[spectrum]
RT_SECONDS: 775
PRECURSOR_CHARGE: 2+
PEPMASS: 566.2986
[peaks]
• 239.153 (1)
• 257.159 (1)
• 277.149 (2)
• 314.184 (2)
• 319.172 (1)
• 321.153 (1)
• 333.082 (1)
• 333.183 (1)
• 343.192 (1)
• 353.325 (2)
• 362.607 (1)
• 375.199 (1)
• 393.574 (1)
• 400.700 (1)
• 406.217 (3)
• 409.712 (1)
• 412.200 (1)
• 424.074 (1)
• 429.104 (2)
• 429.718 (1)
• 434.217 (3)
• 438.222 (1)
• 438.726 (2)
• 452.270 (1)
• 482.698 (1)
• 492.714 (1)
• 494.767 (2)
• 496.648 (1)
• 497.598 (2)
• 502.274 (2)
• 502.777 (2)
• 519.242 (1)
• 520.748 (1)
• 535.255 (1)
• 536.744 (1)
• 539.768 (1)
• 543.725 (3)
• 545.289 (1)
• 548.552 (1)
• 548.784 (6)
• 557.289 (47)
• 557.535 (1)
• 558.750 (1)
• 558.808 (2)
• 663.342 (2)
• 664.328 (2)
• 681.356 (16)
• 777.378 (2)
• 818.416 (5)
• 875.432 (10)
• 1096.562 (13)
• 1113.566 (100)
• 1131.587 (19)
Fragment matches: y5+ 681.356; y6+ +H 818.416; y6++ 409.712; y7+ +G 875.432; y7++ 438.222; y8++ +K 502.274; b2+ +QK 257.159; b3+ +G 314.184; y2-NH3+ 321.153; y5-H2O+ 663.342; y5-NH3+ 664.328; y6-H2O++ 400.700; b2-H2O+ 239.153; b4-NH3+ 434.217; b5-NH3+ 535.255; b7-NH3+ 777.378; prec-H2O++ 557.289; prec+ 1131.587; y8++ 13C 502.777
Interpretation: QKGHTELYR - 0.99
Modifications: none; Molecular formula: C49H78N16O15; Error: -0.5 ppm; Explained intensity: 43%; Bonds covered: 4 of 8; Protein match: Nitrogen regulatory protein P-II (glnB, A0A0H3C8U4)

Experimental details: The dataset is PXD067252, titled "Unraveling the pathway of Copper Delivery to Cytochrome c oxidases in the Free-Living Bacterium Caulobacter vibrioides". Taxon: Caulobacter vibrioides NA1000. For digestion, trypsin was used. The data come from timsTOF Pro.